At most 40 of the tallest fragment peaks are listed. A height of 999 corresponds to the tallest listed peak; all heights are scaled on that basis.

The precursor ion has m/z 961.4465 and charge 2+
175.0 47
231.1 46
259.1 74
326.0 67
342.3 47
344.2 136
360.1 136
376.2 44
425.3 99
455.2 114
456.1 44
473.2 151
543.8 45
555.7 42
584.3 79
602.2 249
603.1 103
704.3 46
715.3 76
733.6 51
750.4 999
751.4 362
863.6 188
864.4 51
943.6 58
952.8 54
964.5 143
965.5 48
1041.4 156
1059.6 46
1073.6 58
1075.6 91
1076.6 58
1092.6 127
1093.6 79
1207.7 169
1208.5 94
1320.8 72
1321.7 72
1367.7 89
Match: (-17.03)-QMTEELDQTIPLDYSR [0.99]
Modifications: cyclisation to pyroglutamate on the N-terminus
Formula: C82H128N20O31S
Calculated monoisotopic mass: 1920.8775 Da
Precursor error: +0.5 ppm
Matched intensity: 80%
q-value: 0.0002
Fragment annotation: 425.3 -> y3 | 750.4 -> y6 | 863.6 -> y7 | 964.5 -> y8 | 1092.6 -> y9 | 1207.7 -> y10 | 1320.8 -> y11 | 344.2 -> b3 | 473.2 -> b4 | 602.2 -> b5 | 715.3 -> b6 | 1059.6 -> b9 | 1075.6 -> y9-NH3 | 455.2 -> b4-H2O | 584.3 -> b5-H2O | 1041.4 -> b9-H2O | 603.1 -> b5 isotope | 751.4 -> y6 isotope | 864.4 -> y7 isotope | 965.5 -> y8 isotope | 1076.6 -> y9-NH3 isotope | 1093.6 -> y9 isotope | 1208.5 -> y10 isotope | 1321.7 -> y11 isotope

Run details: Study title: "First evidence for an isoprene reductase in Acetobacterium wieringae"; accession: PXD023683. Conditions of this sample: organism: enrichment culture (Acetobacterium wieringae and Comamonas sp.); material: cells; medium: H2/bicarbonate minimal medium; treatment: no isoprene; time: 10 days. Peptides were generated by digestion with trypsin. MS2 spectra: HCD, acquired on Orbitrap Fusion Lumos. Expect fragment mass errors of up to 0.5 m/z.